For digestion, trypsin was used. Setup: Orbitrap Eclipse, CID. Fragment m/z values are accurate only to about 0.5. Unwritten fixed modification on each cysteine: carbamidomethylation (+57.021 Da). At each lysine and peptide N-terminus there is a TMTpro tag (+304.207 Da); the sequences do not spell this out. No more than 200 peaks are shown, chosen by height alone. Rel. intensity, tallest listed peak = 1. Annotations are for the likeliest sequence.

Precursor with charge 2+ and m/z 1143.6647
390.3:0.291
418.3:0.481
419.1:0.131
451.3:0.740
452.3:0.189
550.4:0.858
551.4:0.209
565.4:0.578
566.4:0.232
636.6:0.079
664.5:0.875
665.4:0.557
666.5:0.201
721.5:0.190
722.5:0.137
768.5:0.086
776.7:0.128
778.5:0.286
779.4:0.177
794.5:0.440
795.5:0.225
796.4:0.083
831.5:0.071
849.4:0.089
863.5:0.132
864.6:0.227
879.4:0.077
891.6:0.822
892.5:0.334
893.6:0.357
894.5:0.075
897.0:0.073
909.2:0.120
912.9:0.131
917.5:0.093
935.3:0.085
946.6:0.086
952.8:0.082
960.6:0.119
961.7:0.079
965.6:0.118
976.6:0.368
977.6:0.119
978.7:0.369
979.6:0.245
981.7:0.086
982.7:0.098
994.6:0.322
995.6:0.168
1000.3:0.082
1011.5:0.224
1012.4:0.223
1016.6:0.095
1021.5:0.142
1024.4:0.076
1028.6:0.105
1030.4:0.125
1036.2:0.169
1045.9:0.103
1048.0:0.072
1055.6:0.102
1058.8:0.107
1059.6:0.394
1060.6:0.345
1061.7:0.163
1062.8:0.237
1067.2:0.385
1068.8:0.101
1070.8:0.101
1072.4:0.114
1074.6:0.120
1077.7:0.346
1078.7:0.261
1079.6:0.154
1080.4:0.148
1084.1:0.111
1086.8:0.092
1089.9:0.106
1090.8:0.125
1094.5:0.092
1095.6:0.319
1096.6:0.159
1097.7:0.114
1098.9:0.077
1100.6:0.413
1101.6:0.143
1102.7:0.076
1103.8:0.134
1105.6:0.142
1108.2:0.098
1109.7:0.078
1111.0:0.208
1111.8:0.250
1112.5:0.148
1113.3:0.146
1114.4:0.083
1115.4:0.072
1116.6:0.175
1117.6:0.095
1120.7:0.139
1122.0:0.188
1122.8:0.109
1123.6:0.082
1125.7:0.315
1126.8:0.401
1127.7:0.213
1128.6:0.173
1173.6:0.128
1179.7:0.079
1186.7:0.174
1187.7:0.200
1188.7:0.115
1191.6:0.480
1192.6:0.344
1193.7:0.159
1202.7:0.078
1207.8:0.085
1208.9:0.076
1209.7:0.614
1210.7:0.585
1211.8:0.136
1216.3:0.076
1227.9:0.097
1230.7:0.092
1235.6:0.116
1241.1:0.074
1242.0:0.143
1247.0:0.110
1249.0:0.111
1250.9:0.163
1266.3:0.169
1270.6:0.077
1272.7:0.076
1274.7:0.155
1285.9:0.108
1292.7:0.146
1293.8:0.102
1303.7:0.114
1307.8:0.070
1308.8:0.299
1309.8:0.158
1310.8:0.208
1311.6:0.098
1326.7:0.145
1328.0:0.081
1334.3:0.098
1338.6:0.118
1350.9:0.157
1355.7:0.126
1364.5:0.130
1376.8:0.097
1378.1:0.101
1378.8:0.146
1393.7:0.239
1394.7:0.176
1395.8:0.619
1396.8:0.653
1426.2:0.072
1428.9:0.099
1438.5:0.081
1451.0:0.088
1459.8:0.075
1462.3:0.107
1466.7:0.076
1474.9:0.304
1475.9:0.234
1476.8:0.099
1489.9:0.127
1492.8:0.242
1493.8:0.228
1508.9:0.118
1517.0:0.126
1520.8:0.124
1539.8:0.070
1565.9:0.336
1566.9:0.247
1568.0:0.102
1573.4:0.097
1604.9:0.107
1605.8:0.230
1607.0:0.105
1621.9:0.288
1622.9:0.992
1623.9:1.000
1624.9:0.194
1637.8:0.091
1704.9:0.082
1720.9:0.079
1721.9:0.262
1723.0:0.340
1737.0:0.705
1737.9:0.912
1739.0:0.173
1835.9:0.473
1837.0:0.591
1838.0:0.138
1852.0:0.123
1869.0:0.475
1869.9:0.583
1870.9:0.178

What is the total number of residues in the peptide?
Number of residues: 16.

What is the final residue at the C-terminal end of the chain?
Lysine, symbol K.

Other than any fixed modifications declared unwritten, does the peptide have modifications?
Negative.

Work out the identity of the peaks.
mz,ion
451.3,y1 +K
550.4,y2 +V
665.4,y3 +D
794.5,y4 +E
893.6,y5 +V
994.6,y6 +T
1095.6,y7 +T
1209.7,y8 +N
1308.8,y9 +V
1395.8,y10 +S
1508.9,y11 +L
1565.9,y12 +G
1622.9,y13 +G
1721.9,y14 +V
1869.0,y15 +F
418.3,b1 +I
565.4,b2 +F
664.5,b3 +V
721.5,b4 +G
778.5,b5 +G
891.6,b6 +L
978.7,b7 +S
1077.7,b8 +V
1191.6,b9 +N
1292.7,b10 +T
1492.8,b12 +TV
1621.9,b13 +E
1737.0,b14 +D
1835.9,b15 +V
1704.9,y14-NH3
1852.0,y15-NH3
960.6,b7-H2O
1059.6,b8-H2O
1376.8,b11-NH3
1474.9,b12-H2O
390.3,a1
636.6,a3
1604.9,b13-NH3 or y13-H2O
452.3,y1 M+1
551.4,y2 M+1
566.4,b2 M+1
666.5,y3 M+1
779.4,b5 M+1
795.5,y4 M+1
892.5,b6 M+1
894.5,y5 M+1
961.7,b7-H2O M+1
979.6,b7 M+1
995.6,y6 M+1
1078.7,b8 M+1
1096.6,y7 M+1
1192.6,b9 M+1
1210.7,y8 M+1
1293.8,b10 M+1
1309.8,y9 M+1
1396.8,y10 M+1
1475.9,b12-H2O M+1
1493.8,b12 M+1
1566.9,y12 M+1
1623.9,y13 M+1
1723.0,y14 M+1
1737.9,b14 M+1
1837.0,b15 M+1
1869.9,y15 M+1

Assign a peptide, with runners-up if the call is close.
{"IFVGGLSVNTTVEDVK": "99%"}

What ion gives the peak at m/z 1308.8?
m/z 1308.8 = y9; the last 9 residues (VNTTVEDVK), charge 1+.

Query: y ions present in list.
y1, y2, y3, y4, y5, y6, y7, y8, y9, y10, y11, y12, y13, y14 and y15.